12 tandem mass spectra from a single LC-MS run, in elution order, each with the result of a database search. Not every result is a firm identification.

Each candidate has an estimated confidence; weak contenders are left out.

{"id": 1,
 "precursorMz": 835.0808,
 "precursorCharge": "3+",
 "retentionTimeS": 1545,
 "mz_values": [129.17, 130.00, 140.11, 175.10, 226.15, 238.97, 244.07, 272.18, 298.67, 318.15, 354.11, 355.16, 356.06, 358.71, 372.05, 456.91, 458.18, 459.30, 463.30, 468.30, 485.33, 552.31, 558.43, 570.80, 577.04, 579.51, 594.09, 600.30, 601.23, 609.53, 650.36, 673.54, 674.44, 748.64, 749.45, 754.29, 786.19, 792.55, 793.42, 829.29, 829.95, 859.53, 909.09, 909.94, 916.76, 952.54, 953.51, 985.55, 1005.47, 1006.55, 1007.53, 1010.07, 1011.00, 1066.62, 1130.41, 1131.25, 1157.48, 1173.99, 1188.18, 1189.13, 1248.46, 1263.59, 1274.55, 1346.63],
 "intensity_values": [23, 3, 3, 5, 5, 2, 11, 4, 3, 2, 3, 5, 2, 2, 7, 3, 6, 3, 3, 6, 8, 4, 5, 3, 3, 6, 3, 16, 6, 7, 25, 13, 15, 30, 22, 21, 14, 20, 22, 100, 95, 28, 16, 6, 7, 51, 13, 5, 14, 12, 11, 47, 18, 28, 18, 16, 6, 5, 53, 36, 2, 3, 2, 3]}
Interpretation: KDQLDSVSGRMENGPSESKPVSR
Match confidence: 0.99
Could also be: n/a
Labelled peaks:
175.10	y1+
458.18	y4+
673.54	y6+
1157.48	y11+
579.51	y11++
859.53	y16++
909.09	y17++
952.54	y18++
1010.07	y19++
1066.62	y20++
1130.41	y21++
754.29	y21+++
1188.18	y22++
792.55	y22+++
244.07	b2+
372.05	b3+
485.33	b4+
600.30	b5+
786.19	b7+
609.53	b11++
1346.63	b12+
226.15	b2-H2O+
354.11	b3-H2O+
355.16	b3-NH3+
468.30	b4-NH3+
829.29	p-H2O+++
601.23	b5+ iso1

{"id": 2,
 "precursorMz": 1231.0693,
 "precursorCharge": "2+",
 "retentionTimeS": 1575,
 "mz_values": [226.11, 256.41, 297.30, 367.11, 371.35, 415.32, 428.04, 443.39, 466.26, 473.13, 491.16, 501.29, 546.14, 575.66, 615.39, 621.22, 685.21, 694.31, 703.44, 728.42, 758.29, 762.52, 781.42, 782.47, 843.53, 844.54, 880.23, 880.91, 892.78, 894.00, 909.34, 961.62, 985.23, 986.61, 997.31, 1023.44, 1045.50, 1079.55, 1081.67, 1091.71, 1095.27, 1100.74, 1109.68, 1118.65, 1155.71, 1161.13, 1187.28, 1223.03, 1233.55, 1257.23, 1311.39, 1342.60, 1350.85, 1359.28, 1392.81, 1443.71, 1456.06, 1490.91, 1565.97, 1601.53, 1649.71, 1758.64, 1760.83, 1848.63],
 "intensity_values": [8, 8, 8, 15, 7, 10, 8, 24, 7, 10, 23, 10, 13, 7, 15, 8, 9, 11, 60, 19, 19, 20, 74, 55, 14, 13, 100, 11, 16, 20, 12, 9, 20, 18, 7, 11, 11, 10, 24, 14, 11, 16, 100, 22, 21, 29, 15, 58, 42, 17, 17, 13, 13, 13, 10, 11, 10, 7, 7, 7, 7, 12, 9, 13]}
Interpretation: SSTSQPDPRTETSEDDLGDKAPK
Match confidence: 0.90
Could also be: n/a
Labelled peaks:
443.39	y4+
615.39	y6+
728.42	y7+
843.53	y8+
1758.64	y16+
880.23	y16++
491.16	b5+
703.44	b7+
1109.68	b21++
226.11	y2-H2O+
297.30	y3-H2O+
473.13	b5-H2O+
685.21	b7-H2O+
1601.53	b15-NH3+
1223.03	p-NH3++

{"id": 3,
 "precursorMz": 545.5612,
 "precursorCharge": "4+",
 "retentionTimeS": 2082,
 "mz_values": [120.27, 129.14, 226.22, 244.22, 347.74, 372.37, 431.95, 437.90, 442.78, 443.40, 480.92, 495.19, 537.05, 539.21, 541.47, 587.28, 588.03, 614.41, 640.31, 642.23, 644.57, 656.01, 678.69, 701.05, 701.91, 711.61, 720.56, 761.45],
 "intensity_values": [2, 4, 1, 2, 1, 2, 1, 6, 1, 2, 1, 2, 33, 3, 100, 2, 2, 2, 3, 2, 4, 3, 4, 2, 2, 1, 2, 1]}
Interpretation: QQKEIIEHGIELFNKKPK
Match confidence: 0.99
Could also be: n/a
Labelled peaks:
244.22	y2+
614.41	y5+
587.28	y10++
656.01	y11++
720.56	y12++
644.57	b11-H2O++
701.05	b12-H2O++
541.47	p-H2O++++

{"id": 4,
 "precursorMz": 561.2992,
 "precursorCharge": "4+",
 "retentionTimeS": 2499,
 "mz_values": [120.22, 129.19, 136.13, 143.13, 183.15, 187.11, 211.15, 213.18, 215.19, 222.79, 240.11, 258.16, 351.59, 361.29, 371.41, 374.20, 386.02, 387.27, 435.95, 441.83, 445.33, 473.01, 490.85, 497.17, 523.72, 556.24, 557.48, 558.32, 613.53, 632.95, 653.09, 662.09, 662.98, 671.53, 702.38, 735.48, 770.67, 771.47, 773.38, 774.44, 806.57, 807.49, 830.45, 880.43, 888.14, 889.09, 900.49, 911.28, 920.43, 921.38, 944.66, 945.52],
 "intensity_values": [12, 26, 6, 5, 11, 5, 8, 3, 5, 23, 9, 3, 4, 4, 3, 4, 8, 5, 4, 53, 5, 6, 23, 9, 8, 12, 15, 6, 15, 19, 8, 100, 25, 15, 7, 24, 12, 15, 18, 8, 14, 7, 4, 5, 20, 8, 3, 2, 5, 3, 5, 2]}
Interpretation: KEPLYAAFPGSHLTNGDLRR
Match confidence: 0.99
Could also be: n/a
Labelled peaks:
222.79	y3++
473.01	y8++
613.53	y11++
662.09	y12++
441.83	y12+++
735.48	y13++
490.85	y13+++
806.57	y15++
888.14	y16++
258.16	b2+
702.38	b6+
773.38	b7+
920.43	b8+
240.11	b2-H2O+
120.22	immonium F
136.13	immonium Y
774.44	b7+ iso1
921.38	b8+ iso1

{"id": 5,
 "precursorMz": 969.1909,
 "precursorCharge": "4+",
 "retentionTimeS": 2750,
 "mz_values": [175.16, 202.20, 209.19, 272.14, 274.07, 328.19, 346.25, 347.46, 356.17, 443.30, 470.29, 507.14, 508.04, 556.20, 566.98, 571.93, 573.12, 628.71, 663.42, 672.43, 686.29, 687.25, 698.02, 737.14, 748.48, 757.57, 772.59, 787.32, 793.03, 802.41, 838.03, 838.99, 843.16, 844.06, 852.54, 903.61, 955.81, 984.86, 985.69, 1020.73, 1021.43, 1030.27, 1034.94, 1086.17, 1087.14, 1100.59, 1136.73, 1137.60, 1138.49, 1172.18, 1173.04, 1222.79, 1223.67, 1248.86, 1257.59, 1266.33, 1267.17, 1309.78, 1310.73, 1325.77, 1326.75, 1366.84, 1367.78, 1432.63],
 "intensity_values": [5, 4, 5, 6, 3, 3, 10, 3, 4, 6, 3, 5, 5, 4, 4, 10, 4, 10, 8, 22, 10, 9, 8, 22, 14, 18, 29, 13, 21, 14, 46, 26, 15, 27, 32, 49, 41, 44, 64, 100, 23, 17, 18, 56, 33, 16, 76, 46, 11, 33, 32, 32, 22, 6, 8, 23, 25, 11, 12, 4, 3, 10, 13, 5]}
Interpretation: AHHPLSGSPEENSSTATMAYMMATPARAEPSNSEASR
Match confidence: 0.99
Could also be: n/a
Labelled peaks:
175.16	y1+
663.42	y6+
686.29	y13++
737.14	y14++
772.59	y15++
838.03	y16++
903.61	y17++
984.86	y18++
1020.73	y19++
1086.17	y20++
1136.73	y21++
1172.18	y22++
1266.33	y24++
1309.78	y25++
1366.84	y26++
209.19	b2+
346.25	b3+
443.30	b4+
556.20	b5+
787.32	b8+
507.14	b10++
571.93	b11++
628.71	b12++
852.54	b17++
1034.94	b20++
1100.59	b21++
328.19	b3-H2O+
1325.77	b13-H2O+
672.43	b13++ or a7+
1222.79	y23++ or y35+++
1326.75	b13-H2O+ iso1

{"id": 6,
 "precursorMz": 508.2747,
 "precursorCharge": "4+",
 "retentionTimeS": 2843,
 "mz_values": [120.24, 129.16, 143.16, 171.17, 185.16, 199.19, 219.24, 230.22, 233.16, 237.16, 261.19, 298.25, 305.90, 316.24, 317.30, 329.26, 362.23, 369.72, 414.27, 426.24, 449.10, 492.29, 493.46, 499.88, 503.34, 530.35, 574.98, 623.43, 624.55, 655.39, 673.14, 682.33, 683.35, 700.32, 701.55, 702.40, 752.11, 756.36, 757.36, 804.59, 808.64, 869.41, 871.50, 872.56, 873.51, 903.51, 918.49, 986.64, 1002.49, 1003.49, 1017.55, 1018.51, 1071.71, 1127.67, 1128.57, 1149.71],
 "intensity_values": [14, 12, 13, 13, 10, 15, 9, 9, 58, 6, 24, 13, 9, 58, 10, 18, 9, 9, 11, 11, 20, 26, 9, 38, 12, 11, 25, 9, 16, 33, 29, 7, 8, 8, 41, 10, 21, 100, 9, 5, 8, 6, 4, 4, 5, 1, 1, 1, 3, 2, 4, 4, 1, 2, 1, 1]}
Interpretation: STKPTLSSALDTAETALAPR
Match confidence: 0.45
Could also be: n/a
Labelled peaks:
414.27	b4+
873.51	b9+
986.64	b10+
171.17	b2-H2O+
701.55	y14++ or b14++

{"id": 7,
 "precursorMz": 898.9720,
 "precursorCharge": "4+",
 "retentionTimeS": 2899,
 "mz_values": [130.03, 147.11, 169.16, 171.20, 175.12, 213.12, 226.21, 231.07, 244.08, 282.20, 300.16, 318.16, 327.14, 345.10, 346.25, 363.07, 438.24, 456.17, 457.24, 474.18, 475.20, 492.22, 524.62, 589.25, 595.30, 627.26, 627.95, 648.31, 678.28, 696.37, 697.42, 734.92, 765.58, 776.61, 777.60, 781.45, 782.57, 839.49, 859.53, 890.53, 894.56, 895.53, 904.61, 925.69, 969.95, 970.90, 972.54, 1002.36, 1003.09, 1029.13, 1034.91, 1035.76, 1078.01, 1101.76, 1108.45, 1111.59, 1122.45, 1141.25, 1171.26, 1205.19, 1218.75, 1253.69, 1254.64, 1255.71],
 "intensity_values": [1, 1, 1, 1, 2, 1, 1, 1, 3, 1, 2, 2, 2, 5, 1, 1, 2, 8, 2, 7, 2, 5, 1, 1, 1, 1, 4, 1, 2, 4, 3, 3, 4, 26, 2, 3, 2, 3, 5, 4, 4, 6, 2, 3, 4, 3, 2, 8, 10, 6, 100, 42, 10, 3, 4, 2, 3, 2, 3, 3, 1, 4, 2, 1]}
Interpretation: SSSTEPPPPVRQEPAPKPNNKTPAILYTYSGLR
Match confidence: 0.99
Could also be: n/a
Labelled peaks:
595.30	y5+
696.37	y6+
859.53	y7+
972.54	y8+
1253.69	y11+
904.61	y16++
1034.91	y28+++
492.22	b5+
589.25	b6+
327.14	y3-H2O+
895.53	y16-H2O++
244.08	b3-H2O+
474.18	b5-H2O+
1078.01	y29+++ or b30-NH3+++
475.20	b5-H2O+ iso1

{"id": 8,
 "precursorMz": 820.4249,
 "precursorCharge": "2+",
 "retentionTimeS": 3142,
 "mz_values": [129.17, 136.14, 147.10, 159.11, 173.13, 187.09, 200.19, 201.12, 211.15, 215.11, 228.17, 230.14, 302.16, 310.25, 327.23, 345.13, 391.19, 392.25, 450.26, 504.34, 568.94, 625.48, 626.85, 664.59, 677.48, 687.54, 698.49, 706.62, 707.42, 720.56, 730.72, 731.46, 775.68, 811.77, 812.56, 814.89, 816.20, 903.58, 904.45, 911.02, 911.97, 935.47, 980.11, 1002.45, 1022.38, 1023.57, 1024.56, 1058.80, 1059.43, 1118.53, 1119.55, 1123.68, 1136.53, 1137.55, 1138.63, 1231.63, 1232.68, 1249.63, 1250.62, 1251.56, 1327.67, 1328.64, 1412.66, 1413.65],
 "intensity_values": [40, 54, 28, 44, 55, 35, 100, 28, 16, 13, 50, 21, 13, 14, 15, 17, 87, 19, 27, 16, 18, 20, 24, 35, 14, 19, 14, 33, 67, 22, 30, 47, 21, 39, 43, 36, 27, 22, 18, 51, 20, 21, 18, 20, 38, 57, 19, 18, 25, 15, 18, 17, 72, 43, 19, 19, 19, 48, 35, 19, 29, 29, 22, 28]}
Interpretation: NLYINSELQDFRK
Match confidence: 0.99
Could also be: n/a
Labelled peaks:
147.10	y1+
450.26	y3+
935.47	y7+
1022.38	y8+
1136.53	y9+
568.94	y9++
1249.63	y10+
625.48	y10++
1412.66	y11+
228.17	b2+
391.19	b3+
504.34	b4+
129.17	y1-H2O+
1118.53	y9-H2O+
1119.55	y9-NH3+
1231.63	y10-H2O+
1232.68	y10-NH3+
211.15	b2-NH3+
200.19	a2+
811.77	p-H2O++
136.14	immonium Y
392.25	b3+ iso1
1137.55	y9+ iso1
1250.62	y10+ iso1

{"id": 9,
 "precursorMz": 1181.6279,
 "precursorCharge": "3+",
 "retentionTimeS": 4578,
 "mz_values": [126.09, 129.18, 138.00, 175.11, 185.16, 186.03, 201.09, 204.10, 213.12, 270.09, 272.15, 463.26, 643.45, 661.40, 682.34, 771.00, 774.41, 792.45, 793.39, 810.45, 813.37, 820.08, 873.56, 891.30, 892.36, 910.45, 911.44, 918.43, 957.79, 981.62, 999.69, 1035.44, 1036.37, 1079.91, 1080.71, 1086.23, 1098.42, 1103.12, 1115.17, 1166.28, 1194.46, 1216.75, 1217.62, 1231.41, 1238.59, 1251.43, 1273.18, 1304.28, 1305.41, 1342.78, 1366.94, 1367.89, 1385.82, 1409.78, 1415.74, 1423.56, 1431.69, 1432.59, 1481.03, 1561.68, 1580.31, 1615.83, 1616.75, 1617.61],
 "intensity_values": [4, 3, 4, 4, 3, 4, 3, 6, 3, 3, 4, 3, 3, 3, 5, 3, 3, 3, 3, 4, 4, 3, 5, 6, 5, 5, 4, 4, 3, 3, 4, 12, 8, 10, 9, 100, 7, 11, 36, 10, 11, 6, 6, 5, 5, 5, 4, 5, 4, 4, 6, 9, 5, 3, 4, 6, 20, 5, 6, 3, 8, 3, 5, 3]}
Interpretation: VTSPPTVQSTISSSPIHQLSSTIGTYATLSPTKR
Match confidence: 0.90
Could also be: n/a
Labelled peaks:
175.11	y1+
873.56	y8+
1194.46	y11+
1086.23	y20++
1216.75	y23++
1273.18	y24++
1431.69	y27++
1580.31	y30++
1115.17	y32+++
201.09	b2+
682.34	b7+
810.45	b8+
1079.91	y31-H2O+++
270.09	b3-H2O+
1166.28	b23-H2O++

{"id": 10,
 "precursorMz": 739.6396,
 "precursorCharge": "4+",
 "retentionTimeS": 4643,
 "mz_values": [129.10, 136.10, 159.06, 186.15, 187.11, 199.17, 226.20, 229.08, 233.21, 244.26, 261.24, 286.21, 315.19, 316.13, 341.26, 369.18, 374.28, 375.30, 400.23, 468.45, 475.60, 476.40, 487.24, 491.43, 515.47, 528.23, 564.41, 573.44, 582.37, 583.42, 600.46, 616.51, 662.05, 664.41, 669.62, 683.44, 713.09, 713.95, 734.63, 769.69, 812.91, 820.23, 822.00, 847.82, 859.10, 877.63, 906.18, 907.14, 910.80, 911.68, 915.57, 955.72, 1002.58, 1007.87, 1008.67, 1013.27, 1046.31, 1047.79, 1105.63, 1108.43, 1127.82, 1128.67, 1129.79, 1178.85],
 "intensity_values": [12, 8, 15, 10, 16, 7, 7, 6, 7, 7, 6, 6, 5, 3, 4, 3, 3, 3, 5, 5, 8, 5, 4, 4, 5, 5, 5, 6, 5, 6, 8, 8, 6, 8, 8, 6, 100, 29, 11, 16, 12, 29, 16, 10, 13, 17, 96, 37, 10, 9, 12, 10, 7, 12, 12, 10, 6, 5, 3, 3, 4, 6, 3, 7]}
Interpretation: SVVNSITGSSNVGDTLPTGQLSNIPWRR
Match confidence: 0.90
Could also be: n/a
Labelled peaks:
664.41	y11++
713.09	y12++
769.69	y13++
820.23	y14++
877.63	y15++
906.18	y16++
955.72	y17++
1178.85	y22++
187.11	b2+
286.21	b3+
400.23	b4+
487.24	b5+
600.46	b6+
582.37	b6-H2O+
683.44	b7-H2O+
915.57	b10-NH3+
159.06	immonium W

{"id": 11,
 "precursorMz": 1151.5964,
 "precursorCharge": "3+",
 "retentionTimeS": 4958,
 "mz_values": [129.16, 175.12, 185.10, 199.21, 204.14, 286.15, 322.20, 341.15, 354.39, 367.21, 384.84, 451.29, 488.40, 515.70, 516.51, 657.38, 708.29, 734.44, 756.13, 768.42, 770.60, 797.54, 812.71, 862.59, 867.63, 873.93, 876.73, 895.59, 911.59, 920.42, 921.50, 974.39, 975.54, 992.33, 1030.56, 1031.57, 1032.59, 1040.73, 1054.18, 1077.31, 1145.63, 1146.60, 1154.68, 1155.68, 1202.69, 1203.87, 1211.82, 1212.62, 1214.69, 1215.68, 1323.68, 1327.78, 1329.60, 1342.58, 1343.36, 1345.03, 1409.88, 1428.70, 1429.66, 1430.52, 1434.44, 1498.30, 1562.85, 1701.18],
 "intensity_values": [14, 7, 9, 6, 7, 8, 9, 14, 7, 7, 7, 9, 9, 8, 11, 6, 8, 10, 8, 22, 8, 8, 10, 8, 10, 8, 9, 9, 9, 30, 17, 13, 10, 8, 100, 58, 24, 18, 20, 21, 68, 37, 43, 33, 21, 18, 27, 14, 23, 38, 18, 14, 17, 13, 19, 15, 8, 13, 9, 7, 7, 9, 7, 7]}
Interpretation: QTVNRGGGGFGGGPGPGGLQSGQTIALPAQGLIEFR isolated at M+1
Match confidence: 0.90
Could also be: n/a
Labelled peaks:
175.12	y1+
322.20	y2+
451.29	y3+
734.44	y6+
862.59	y7+
1030.56	y9+
515.70	y9++
1214.69	y11+
1327.78	y12+
1428.70	y13+
1701.18	y16+
1077.31	y21++
770.60	b8+
974.39	b10+
516.51	b11++
756.13	b18++
812.71	b19++
876.73	b20++
920.42	b21++
1211.82	b27++
867.63	b20-H2O++
1054.18	b24-H2O++
975.54	b10+ iso1
1429.66	y13+ iso1

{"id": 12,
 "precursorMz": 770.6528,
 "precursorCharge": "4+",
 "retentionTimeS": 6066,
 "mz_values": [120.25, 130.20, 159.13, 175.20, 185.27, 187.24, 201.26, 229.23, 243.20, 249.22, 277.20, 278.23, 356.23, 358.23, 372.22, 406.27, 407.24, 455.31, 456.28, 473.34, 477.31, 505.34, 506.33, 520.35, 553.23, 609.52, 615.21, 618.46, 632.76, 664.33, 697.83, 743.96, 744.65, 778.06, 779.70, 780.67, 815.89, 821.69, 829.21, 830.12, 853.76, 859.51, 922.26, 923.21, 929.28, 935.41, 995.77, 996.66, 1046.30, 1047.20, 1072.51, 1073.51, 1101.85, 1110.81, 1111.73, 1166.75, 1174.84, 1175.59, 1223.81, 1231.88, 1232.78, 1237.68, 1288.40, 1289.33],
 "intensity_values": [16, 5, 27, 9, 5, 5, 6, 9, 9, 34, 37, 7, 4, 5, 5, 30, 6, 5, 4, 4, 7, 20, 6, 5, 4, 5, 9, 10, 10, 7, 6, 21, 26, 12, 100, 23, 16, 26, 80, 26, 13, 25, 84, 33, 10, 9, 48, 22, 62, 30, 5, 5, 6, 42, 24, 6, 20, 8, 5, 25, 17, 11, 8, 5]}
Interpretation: FEEVINQETFWVASEILRETNQLKR
Match confidence: 0.99
Could also be: n/a
Labelled peaks:
175.20	y1+
743.96	y12++
779.70	y13++
520.35	y13+++
829.21	y14++
553.23	y14+++
922.26	y15++
615.21	y15+++
995.77	y16++
664.33	y16+++
1046.30	y17++
697.83	y17+++
1110.81	y18++
1174.84	y19++
1231.88	y20++
821.69	y20+++
1288.40	y21++
859.51	y21+++
935.41	y23+++
277.20	b2+
406.27	b3+
505.34	b4+
618.46	b5+
1237.68	b10+
1101.85	y18-H2O++
1072.51	b9-H2O+
249.22	a2+
477.31	a4+
120.25	immonium F
159.13	immonium W
407.24	b3+ iso1
506.33	b4+ iso1

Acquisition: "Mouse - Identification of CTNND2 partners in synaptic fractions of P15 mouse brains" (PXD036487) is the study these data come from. This one is from Mus musculus. The study seeks binding partners of the synaptic protein CTNND2 (delta-catenin) in developing synapses. Synaptic membrane fractions from postnatal day 15 mouse brains were immunoprecipitated with an anti-CTNND2 antibody or control rabbit IgG, and the bound proteins were identified by LC-MS/MS. The sample: strain: Swiss; material: brain synaptic membrane fraction; time: postnatal day 15. The sample was digested using trypsin. Instrument and fragmentation method: Orbitrap Fusion, HCD. Fragments were measured at unit resolution, so match them within 0.5 m/z.